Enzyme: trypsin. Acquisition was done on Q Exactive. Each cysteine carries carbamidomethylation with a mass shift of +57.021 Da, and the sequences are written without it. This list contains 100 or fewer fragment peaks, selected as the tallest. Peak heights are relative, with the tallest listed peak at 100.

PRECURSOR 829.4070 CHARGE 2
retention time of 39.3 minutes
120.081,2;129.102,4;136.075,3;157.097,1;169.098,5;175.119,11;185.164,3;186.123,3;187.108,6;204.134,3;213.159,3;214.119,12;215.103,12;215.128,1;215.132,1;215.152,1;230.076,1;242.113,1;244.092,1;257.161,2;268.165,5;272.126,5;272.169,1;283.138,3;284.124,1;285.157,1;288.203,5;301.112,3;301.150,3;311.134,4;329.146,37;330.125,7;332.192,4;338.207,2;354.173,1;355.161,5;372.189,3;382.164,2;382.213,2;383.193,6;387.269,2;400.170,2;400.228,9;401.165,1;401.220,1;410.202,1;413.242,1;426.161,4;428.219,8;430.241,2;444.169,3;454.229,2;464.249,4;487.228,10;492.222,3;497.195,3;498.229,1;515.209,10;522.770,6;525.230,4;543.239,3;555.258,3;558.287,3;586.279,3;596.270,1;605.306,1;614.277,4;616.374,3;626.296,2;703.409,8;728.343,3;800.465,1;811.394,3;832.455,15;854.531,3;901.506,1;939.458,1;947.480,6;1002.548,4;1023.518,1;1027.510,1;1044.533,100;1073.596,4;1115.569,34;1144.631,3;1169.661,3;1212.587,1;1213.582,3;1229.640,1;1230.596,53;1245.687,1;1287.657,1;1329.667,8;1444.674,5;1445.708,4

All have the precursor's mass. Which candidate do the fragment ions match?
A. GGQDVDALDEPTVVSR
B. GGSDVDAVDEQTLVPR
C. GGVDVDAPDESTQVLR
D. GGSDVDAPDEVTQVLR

Answer: C, GGVDVDAPDESTQVLR.

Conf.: 99%
Identified fragments: y9 = 1044.533, y11 = 1230.596, b4 = 329.146, y10 = 1115.569, y7 = 832.455, internal-VD = 215.103, b3 = 214.119, y1 = 175.119, y6 = 703.409, y12 = 1329.667, b5 = 428.219, internal-VD-CO = 187.108, y9^2+ = 522.770, y8 = 947.480, internal-VDAP = 383.193, internal-GVD = 272.126, y2 = 288.203, internal-AP = 169.098, b7 = 614.277, b6-H2O = 525.230, internal-GV-CO = 129.102, b4-H2O = 311.134, a7 = 586.279, y11-NH3 = 1213.582, internal-VL-CO = 185.164, a3 = 186.123, internal-VL = 213.159, y10^2+ = 558.287, a4 = 301.150, y5 = 616.374, b6 = 543.239, y3 = 387.269, internal-DVDA = 401.165, y9-NH3 = 1027.510, y11-H2O = 1212.587, b5-H2O = 410.202, b7-H2O = 596.270, internal-GV = 157.097, internal-DAP = 284.124